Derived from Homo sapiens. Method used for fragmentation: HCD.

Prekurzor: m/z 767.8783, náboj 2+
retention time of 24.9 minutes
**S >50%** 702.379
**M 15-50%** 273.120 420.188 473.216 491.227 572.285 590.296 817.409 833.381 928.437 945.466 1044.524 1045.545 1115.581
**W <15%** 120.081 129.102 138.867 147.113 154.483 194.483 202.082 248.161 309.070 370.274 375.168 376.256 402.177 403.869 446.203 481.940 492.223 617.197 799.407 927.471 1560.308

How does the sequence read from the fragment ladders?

The 2+ precursor at m/z 767.8783 corresponds to a neutral mass of 1533.742 Da.

y ladder, starting at 19.018 for water plus a proton, read from the C-terminus:
y1 147.113: +128.095 = K
y2 248.161: +101.048 = T
y3 376.256: +128.095 = K
y(n) 702.379: +326.123 = maybe Y + Y
y(n) 817.409: +115.030 = D
y(n) 945.466: +128.057 = Q
y(n) 1115.581: +170.115 = perhaps A + V, or G + L/I (order unknown)
Interval from the last y ion to the full peptide (MH+): 419.17 = residues left unassigned

The b series is read from the N-terminus and starts from a proton (1.007):
b(n) 202.082: +201.075 = perhaps N + S (order unknown)
b(n) 273.120: +71.038 = A
b(n) 420.188: +147.068 = F
b(n) 491.227: +71.039 = A
b(n) 590.296: +99.069 = V
b(n) 833.381: +243.085 = perhaps D + Q, or E + N, or G + W (order unknown)

That gives <gap 201.075>AFAVQD<gap 326.123>KTK; these steps do not settle the rest.

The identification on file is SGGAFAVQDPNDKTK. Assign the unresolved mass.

The gap of 201.075 is SGG, calculated 201.075.
The gap of 326.123 is PND, calculated 326.123.
The whole peptide comes to 1533.742 Da, against 1533.742 measured.

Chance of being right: 99%
Marked peaks: y1 (147.113); y2 (248.161); y3 (376.256); y6 (702.379); y7 (817.409); y8 (945.466); y10 (1115.581); b3 (202.082); b4 (273.120); b5 (420.188); b6 (491.227); b7 (590.296); b9 (833.381); y1-H2O (129.102); y8-NH3 (928.437); b5-H2O (402.177); b6-H2O (473.216); b7-H2O (572.285); imm. F (120.081)